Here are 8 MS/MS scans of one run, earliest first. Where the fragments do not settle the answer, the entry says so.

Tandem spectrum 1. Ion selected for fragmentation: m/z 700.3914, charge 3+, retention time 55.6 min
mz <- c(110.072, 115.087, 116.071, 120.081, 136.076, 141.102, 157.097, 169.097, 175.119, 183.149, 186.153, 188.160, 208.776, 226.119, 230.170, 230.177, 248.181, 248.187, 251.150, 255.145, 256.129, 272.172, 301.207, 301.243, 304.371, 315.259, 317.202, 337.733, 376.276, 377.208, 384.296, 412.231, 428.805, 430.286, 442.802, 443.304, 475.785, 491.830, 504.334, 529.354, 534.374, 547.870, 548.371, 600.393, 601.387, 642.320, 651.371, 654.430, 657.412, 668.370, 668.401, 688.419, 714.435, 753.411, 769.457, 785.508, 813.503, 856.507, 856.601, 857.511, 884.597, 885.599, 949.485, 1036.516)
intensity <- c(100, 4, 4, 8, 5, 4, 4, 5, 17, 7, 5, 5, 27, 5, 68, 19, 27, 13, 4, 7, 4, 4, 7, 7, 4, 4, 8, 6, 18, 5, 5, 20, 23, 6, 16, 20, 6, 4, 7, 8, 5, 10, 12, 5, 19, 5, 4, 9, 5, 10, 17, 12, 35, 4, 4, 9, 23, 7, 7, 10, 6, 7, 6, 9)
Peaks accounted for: imm H at 110.072, cleaved tag at 230.170, b6 at 714.435, b7 at 813.503, y4 at 412.231, y1 at 175.119, a7 at 785.508, y10 at 1036.516, b3 at 529.354, a1 at 301.243, y2-NH3 at 255.145, b2 at 430.286, y9 at 949.485, b8^2+ at 475.785, y6 at 642.320, b5 at 657.412, b4 at 600.393, y2 at 272.172
Top hit: (+229.16)-VTVAGGVHISGLHTES(-18.01)APR
Probability correct: 0.85
Order not fixed by the main ion series: V1-T2, G11-H13, T14-E15, S16-A17

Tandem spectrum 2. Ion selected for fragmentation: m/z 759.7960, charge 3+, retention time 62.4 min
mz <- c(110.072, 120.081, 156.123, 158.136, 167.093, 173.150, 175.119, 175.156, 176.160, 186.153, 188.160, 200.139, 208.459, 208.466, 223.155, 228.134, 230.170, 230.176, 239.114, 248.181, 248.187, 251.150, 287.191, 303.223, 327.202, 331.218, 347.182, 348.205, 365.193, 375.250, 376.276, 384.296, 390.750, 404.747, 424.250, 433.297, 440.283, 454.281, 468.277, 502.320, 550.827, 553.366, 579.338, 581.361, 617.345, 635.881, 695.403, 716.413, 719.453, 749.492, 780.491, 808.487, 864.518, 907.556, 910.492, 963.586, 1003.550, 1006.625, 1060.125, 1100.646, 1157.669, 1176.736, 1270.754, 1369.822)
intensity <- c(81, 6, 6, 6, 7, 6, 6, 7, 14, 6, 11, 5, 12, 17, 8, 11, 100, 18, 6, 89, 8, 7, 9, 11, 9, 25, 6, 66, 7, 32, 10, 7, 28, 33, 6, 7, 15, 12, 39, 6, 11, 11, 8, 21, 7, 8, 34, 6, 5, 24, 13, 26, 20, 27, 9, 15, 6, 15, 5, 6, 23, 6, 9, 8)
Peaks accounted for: nothing assigned
Top hit: not identified

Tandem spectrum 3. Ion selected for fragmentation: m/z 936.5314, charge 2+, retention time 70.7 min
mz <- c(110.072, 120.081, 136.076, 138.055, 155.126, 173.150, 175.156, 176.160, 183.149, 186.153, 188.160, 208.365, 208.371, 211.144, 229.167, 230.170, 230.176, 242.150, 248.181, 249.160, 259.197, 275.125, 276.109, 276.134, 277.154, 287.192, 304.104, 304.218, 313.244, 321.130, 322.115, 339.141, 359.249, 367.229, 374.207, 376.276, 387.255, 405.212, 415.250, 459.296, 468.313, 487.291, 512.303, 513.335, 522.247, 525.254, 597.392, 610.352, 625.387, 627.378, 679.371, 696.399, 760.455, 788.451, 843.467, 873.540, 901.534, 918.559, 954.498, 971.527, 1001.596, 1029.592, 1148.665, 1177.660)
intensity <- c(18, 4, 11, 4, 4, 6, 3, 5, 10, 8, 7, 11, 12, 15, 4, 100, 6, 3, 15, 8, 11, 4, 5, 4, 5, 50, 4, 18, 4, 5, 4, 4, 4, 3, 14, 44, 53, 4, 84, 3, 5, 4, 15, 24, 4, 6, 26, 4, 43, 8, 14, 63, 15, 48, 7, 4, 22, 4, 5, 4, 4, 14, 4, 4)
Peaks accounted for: cleaved tag at 230.170, b2 at 415.250, y4 at 696.399, a2 at 387.255, b1 at 287.192, b5 at 788.451, y1 at 376.276, b4 at 625.387, a4 at 597.392, y2 at 513.335, b6 at 901.534, imm H at 110.072, PI internal at 211.144, a5 at 760.455, b3 at 512.303, PIY internal at 374.207, y4-NH3 at 679.371, b7 at 1029.592, imm Y at 136.076, a1 at 259.197, PI-CO internal at 183.149, y3 at 627.378, IY-CO internal at 249.160, y5 at 843.467, y6-NH3 at 954.498, S(-18.01)NH internal at 321.130, IY internal at 277.154, y6 at 971.527, QF internal at 276.134, a7 at 1001.596, a6 at 873.540, imm F at 120.081, y3-NH3 at 610.352, PIYI internal at 487.291, YIQ internal at 405.212, y1-NH3 at 359.249, IQ internal at 242.150
Top hit: (+229.16)-GQPIYIQFS(-18.01)NHK(+229.16)
Probability correct: 0.90
Order not fixed by the main ion series: none

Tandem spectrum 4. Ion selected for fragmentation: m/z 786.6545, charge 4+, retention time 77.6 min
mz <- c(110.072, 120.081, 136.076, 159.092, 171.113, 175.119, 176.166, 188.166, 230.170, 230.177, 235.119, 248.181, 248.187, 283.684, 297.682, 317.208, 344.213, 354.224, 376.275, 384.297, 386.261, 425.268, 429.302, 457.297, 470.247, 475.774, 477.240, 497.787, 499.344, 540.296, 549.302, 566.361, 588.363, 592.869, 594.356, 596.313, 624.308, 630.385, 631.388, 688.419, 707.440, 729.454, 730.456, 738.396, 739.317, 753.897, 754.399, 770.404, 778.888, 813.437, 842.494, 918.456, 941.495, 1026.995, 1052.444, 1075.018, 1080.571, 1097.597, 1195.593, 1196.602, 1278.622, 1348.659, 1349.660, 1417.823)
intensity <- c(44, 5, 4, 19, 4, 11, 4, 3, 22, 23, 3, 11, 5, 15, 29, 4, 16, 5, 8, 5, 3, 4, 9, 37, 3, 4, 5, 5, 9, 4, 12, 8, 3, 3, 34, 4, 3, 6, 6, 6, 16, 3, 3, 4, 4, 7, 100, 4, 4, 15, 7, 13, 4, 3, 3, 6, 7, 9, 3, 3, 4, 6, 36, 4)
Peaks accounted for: imm H at 110.072, b2 at 457.297, b3 at 594.356, b3^2+ at 297.682, cleaved tag at 230.170, imm W at 159.092, b1 at 344.213, b4 at 707.440, y7 at 813.437, y16^2+ at 918.456, y9^2+ at 549.302, y1 at 175.119, y9 at 1097.597, a2 at 429.302, a3 at 566.361, y9-NH3 at 1080.571, y19^2+ at 1075.018, b4^2+ at 354.224, imm F at 120.081, b6^2+ at 497.787, y9-H2O^2+ at 540.296, y4 at 470.247, y10-NH3 13C at 1196.602, y10-NH3 at 1195.593
Top hit: (+229.16)-NIHLWTPTDGGSWHVDQRPFVGHTR isolated at M+1
Probability correct: 0.90
Order not fixed by the main ion series: W5-T6, P7-D9, G10-D16, Q17-R18, P19-V21, G22-T24

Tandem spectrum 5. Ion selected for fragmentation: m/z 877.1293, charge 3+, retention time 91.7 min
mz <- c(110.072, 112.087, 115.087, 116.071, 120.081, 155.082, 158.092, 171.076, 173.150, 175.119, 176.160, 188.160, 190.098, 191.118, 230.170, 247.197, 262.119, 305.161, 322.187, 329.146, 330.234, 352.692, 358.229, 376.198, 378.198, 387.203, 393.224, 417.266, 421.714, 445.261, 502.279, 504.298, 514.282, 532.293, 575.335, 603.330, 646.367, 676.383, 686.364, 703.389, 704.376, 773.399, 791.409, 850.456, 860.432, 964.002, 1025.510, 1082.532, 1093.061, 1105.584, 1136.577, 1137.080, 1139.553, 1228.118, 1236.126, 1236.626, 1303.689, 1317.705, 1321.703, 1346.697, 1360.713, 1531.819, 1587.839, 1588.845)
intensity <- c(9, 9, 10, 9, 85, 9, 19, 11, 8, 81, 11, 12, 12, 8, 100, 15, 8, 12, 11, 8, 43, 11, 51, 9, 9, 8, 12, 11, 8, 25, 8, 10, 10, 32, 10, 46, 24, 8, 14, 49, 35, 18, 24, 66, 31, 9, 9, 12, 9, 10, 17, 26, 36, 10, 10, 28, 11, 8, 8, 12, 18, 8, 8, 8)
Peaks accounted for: cleaved tag at 230.170, imm F at 120.081, y1 at 175.119, y8 at 850.456, b1 at 358.229, y7 at 703.389, b4 at 603.330, a1 at 330.234, b10 at 1139.553, b5 at 704.376, b3 at 532.293, b7-H2O at 860.432, y24^2+ 13C at 1137.080, b2 at 445.261, b6 at 791.409, y6 at 646.367, y1-NH3 at 158.092, y14-NH3 at 1360.713, b6-H2O at 773.399, y24^2+ at 1136.577, b5-H2O at 686.364, y3 at 393.224, b9 at 1082.532, y2-NH3 at 305.161, y13-NH3 at 1303.689, y2 at 322.187, a2 at 417.266, a4 at 575.335, b3-H2O at 514.282, a3 at 504.298, y3-NH3 at 376.198, b8 at 1025.510, imm R-NH3 at 112.087, y23^2+ at 1093.061, b18^2+ at 964.002, GP internal at 155.082, FGG internal at 262.119, y17-NH3 13C at 1588.845, y9-NH3^2+ at 502.279, a5 at 676.383, y17-NH3 at 1587.839
Top hit: (+229.16)-QSSATSSFGGLGGGSVR(+14.02)FGPGVAFR
Probability correct: 0.80

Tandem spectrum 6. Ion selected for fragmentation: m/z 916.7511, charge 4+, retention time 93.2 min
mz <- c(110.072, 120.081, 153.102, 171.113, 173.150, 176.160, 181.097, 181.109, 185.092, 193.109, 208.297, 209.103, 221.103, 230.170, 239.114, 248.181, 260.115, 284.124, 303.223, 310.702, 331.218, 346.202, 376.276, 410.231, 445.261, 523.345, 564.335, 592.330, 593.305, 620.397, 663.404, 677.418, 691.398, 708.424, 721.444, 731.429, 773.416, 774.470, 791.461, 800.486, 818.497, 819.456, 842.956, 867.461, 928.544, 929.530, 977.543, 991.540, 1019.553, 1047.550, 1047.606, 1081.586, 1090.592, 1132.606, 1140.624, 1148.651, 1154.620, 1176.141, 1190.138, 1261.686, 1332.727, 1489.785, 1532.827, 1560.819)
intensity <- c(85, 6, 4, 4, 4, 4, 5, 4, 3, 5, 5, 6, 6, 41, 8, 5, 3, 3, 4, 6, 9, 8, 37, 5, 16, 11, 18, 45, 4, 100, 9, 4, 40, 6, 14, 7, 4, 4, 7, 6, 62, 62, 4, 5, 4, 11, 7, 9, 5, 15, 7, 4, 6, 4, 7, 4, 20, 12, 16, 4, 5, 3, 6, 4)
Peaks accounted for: y3 at 620.397, imm H at 110.072, y5 at 818.497, b5 at 819.456, b3 at 592.330, cleaved tag at 230.170, b4 at 691.398, y1 at 376.276, b19^2+ at 1154.620, a3 at 564.335, b2 at 445.261, b20^2+ at 1190.138, b7 at 1047.550, y4 at 721.444, y2 at 523.345, y6-NH3 at 929.530, b1 at 331.218, b16^2+ at 991.540, a4 at 663.404, HT internal at 239.114, y7 at 1047.606, a5 at 791.461, HT-H2O internal at 221.103, imm F at 120.081, b18^2+ at 1090.592, y3^2+ at 310.702, AH internal at 209.103, y5-H2O at 800.486, a7 at 1019.553, y8 at 1148.651, b13^2+ at 842.956, GL internal at 171.113, AH-CO internal at 181.109, b18-H2O^2+ at 1081.586, a1 at 303.223, y6-H2O at 928.544, PGE internal at 284.124, PS internal at 185.092
Top hit: (+229.16)-TNFVQPMPGEGLR(+28.03)PSLPTQAHTTQPTPFK(+229.16)
Probability correct: 0.80

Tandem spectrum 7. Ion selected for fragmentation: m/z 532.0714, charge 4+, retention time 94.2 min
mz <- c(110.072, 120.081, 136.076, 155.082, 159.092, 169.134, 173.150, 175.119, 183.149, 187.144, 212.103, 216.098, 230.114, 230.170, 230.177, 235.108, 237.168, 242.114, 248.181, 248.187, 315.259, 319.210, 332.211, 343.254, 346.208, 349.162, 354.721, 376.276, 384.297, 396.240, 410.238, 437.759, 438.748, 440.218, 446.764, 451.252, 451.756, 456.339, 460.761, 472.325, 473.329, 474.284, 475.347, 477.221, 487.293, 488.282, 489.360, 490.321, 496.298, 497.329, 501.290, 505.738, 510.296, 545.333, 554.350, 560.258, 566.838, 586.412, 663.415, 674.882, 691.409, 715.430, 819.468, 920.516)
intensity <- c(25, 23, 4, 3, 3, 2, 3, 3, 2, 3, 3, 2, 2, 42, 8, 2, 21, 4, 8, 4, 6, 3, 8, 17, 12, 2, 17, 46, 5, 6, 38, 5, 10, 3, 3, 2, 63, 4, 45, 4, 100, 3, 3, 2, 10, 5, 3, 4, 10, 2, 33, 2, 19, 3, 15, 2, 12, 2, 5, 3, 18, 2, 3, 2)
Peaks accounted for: y2 at 473.329, b7-H2O^2+ at 451.756, y1 at 376.276, b7^2+ at 460.761, cleaved tag at 230.170, b6^2+ at 410.238, b8-H2O^2+ at 501.290, imm H at 110.072, imm F at 120.081, y2^2+ at 237.168, b8^2+ at 510.296, b5 at 691.409, b1 at 343.254, b4 at 554.350, b9^2+ at 566.838, b5^2+ at 346.208, a1 at 315.259, a5 at 663.415, PG internal at 155.082, b6 at 819.468, PGG internal at 212.103, b11-H2O^2+ at 674.882, y3 at 586.412, b7 at 920.516, FS internal at 235.108, PGGH internal at 349.162, PGGHQ internal at 477.221, b3 at 497.329, QT internal at 230.114
Top hit: (+229.16)-LPGGHQTVLFSATLPK(+229.16) isolated at M+1
Probability correct: 0.99
Order not fixed by the main ion series: P2-G3, F10-T13

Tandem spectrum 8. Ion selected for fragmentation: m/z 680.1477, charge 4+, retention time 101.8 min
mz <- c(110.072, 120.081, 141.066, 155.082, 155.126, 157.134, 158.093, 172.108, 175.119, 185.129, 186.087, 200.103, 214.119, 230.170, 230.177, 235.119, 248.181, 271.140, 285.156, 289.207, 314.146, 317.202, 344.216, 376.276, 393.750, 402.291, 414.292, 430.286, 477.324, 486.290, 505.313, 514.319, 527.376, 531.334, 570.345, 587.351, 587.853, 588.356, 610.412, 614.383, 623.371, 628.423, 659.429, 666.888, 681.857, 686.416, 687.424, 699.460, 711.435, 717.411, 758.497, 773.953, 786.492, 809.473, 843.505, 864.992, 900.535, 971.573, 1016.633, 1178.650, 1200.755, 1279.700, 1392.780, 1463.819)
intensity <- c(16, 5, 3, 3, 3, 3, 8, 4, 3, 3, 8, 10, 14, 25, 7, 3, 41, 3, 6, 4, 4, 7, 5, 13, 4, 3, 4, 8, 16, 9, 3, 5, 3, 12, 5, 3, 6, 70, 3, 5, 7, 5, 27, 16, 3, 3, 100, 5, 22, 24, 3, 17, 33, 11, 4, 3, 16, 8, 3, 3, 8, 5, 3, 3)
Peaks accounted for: cleaved tag at 230.170, imm H at 110.072, y1-NH3 at 158.093, b4 at 628.423, b5 at 699.460, y8 at 843.505, b2 at 414.292, y7^2+ at 393.750, y1 at 175.119, b3 at 527.376, b4-H2O at 610.412
Top hit: (+229.16)-ALLTAVTSQHIEIHEGTVLQAVR isolated at M+2
Probability correct: 0.65

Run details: Organism: Homo sapiens. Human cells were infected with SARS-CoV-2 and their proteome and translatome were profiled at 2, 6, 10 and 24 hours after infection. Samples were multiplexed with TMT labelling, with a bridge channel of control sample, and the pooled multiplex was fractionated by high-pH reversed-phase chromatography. The sample: run type: fraction series; material: cells; fraction: 8. The enzyme used for digestion was trypsin. The instrument was Q Exactive HF, and the fragmentation method was HCD.